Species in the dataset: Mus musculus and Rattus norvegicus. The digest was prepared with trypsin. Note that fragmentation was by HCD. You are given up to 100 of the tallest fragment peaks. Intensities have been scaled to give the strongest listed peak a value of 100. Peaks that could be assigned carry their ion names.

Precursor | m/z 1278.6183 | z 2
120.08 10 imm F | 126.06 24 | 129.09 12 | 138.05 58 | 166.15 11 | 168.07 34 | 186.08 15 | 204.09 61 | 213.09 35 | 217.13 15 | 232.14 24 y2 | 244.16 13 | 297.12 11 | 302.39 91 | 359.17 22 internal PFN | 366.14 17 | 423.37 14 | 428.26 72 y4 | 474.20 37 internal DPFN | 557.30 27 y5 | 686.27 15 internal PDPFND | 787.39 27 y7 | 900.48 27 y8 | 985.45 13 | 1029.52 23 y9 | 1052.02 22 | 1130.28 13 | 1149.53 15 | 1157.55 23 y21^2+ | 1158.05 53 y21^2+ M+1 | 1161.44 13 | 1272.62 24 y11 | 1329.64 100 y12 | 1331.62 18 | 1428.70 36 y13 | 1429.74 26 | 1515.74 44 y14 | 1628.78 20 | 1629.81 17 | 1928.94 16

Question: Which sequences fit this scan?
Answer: ELPDPFNDLSVGGWEITEEPVGR
Reliability: very strong

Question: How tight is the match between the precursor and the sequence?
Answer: Computed m/z 1278.6163, giving +1.6 ppm error.